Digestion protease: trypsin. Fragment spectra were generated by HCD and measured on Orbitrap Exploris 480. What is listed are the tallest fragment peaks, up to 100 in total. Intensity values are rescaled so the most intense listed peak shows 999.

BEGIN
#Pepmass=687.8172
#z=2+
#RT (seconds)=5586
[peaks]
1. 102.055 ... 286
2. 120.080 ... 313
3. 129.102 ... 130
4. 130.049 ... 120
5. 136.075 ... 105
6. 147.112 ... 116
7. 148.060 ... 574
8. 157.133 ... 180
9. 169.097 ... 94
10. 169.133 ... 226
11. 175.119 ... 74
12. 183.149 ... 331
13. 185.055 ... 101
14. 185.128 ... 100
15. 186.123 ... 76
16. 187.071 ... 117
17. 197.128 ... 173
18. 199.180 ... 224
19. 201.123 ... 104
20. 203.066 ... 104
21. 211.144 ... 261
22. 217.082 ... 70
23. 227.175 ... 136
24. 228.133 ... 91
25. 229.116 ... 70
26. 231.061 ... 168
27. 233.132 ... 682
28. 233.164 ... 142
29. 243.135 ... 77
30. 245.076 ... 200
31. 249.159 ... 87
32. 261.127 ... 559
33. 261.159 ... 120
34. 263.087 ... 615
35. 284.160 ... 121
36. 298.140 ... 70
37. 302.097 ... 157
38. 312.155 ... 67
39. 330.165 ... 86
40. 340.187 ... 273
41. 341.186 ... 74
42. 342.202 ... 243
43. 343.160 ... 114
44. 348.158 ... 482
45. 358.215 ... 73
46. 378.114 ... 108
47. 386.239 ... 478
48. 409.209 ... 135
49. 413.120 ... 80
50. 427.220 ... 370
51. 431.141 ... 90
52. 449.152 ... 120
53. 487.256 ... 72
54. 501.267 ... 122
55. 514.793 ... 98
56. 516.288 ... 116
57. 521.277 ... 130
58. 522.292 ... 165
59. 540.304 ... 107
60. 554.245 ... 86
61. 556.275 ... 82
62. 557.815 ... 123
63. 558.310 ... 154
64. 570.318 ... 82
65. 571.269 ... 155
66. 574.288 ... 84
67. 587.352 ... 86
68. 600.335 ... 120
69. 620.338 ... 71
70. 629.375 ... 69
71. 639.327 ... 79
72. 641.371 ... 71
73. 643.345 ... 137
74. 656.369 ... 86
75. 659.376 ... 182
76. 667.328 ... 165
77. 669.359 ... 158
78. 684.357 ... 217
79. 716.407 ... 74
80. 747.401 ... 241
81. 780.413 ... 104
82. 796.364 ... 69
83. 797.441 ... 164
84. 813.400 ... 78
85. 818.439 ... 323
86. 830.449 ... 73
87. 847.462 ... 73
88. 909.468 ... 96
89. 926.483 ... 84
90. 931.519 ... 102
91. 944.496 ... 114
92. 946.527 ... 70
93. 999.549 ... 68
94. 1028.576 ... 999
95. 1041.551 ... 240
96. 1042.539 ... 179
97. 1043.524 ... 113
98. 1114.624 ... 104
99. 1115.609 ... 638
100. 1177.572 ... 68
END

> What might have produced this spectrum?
{"ILDIDNLEADDE": "99%"}

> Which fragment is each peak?
102.055 = E immonium | 130.049 = y1-H2O | 148.060 = y1 | 199.180 = a2 | 227.175 = b2 | 245.076 = y2-H2O | 263.087 = y2 | 342.202 = b3 | 378.114 = y3 | 431.141 = y4-H2O | 449.152 = y4 | 570.318 = b5 | 667.328 = b6-NH3 | 684.357 = b6 | 780.413 = b7-NH3 | 797.441 = b7 | 909.468 = b8-NH3 | 926.483 = b8
Probable second peptide in the scan: M[Oxidation]ISPLAFVDPAAK (2+, m/z 688.37): 147.112 = y1 | 261.127 = b2 | 348.158 = b3 | 386.239 = y4 | 501.267 = y5 | 600.335 = y6 | 747.401 = y7 | 818.439 = y8 | 931.519 = y9 | 1028.576 = y10 | 1115.609 = y11